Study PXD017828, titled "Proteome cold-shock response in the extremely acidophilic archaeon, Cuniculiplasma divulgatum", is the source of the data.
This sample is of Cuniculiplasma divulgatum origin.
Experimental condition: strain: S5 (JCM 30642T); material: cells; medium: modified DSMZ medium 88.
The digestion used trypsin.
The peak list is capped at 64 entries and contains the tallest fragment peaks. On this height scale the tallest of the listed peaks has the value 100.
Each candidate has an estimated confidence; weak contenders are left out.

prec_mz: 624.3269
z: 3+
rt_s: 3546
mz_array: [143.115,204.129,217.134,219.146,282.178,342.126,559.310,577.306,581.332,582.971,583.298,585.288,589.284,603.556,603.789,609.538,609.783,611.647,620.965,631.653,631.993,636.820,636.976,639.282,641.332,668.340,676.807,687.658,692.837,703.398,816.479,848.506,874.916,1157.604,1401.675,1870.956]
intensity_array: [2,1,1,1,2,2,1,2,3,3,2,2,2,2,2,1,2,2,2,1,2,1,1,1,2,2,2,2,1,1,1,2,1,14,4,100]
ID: LSVGIEDPEDLKEELGK, probability 0.90
Calculated monoisotopic mass: 1869.9571 Da
Precursor error: +0.9 ppm
Intensity explained: 73%
Bond coverage: 5 of 16
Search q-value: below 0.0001
Residues the ladder does not order: L1-I5, P8-D10, K12-K17
Matched peaks:
b3-18	282.178
b6-18	581.332
y11^2	636.820
y6	703.398
y7	816.479
y10	1157.604
y12	1401.675
parent	1870.956